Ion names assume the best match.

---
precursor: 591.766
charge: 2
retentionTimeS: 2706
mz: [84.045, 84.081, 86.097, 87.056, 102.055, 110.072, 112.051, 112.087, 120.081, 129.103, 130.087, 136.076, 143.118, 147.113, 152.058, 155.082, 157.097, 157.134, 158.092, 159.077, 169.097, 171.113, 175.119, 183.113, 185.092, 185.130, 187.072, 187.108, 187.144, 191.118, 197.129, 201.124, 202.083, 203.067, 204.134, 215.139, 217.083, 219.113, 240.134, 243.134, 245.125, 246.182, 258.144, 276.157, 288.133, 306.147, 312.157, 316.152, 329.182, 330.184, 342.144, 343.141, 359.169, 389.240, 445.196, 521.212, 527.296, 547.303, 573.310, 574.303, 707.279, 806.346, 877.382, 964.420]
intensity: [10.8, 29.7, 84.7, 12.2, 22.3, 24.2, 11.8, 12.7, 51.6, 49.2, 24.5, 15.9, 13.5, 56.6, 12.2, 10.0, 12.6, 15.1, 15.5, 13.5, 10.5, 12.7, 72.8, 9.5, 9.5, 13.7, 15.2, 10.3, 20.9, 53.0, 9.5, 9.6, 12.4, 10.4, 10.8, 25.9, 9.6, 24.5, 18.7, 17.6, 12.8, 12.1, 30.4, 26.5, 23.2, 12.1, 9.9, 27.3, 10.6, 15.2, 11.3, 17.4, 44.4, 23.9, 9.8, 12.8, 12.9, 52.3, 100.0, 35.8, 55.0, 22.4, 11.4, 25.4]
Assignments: 84.045 -> immonium E-H2O, 102.055 -> immonium E, 112.087 -> immonium R-NH3, 120.081 -> immonium F, 158.092 -> y1-NH3+, 175.119 -> y1+, 191.118 -> a2+, 219.113 -> b2+, 240.134 -> int(SAV-H2O), 258.144 -> int(SAV), 288.133 -> b3-H2O+, 306.147 -> b3+, 359.169 -> b4-H2O+, 521.212 -> y4+, 707.279 -> y6+, 806.346 -> y7+, 877.382 -> y8+, 964.420 -> y9+
Suggested sequence: AFSAVGEGC[Carbamidomethyl]Q[Deamidated]R - 98%
Theoretical neutral mass: 1181.5135 Da
Matched intensity: 35%
Cleavages seen: 6 of 10

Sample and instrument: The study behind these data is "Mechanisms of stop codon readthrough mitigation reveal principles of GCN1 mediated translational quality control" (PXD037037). Species listed for the study: Caenorhabditis elegans and Homo sapiens. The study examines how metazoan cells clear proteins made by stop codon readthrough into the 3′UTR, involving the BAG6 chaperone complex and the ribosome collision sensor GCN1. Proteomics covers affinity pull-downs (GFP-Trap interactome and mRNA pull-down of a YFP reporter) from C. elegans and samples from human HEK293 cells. The sample was digested using trypsin. Instrument: Q Exactive HF (fragmentation by HCD).